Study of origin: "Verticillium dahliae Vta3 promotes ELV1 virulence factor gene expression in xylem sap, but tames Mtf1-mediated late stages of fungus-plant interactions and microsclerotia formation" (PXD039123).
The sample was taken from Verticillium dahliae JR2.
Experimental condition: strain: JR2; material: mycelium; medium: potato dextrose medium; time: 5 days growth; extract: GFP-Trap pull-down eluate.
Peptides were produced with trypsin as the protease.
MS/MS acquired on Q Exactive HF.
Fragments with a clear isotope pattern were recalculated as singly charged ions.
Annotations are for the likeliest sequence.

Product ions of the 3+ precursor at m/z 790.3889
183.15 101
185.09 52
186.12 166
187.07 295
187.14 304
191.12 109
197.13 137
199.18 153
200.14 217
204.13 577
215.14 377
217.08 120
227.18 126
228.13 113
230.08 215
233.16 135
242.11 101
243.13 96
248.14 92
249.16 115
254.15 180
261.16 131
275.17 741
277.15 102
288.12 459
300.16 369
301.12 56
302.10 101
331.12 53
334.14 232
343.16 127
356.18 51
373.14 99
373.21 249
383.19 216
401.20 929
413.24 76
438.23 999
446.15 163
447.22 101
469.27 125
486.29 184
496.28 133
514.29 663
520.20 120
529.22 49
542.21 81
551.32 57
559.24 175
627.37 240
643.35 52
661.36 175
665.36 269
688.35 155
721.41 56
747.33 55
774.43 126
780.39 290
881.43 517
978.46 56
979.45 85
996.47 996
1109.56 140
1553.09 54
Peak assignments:
186.12: y2-H2O
187.07: internal GE
187.14: a2
197.13: b2-H2O
199.18: internal II-CO
200.14: internal NL-CO
204.13: y2
215.14: b2
217.08: internal DT
227.18: internal II
228.13: internal NL
230.08: internal DN
233.16: internal IF-CO
243.13: internal EI
249.16: internal IY-CO
254.15: b3-H2O
261.16: internal IF
275.17: y3
277.15: internal IY
288.12: internal TGE
300.16: internal GEI
301.12: internal ADN
302.10: internal DAD
331.12: internal TDN
334.14: internal FAD
343.16: internal DNL
373.14: internal ADAD
373.21: a4
383.19: b4-H2O
401.20: b4
413.24: internal GEII
438.23: y4
446.15: internal DTDN
447.22: internal IFAD
486.29: a5
496.28: b5-H2O
514.29: b5
551.32: y5
627.37: b6
665.36: y6
774.43: b7
780.39: y7
881.43: y8
978.46: y9-H2O
996.47: y9
1109.56: y10
Putative peptide: ITGEIIFADADNLDTDNIYAGK
Confidence in the match: 99%
Could also be: none
Chemical formula: C104H161N25O38; Precursor mass error: +0.6 ppm; Share of listed intensity explained: 88%; Bond coverage: 14 of 21; Order not fixed by the main ion series: I1-T2, G3-E4, A8-N12, G21-K22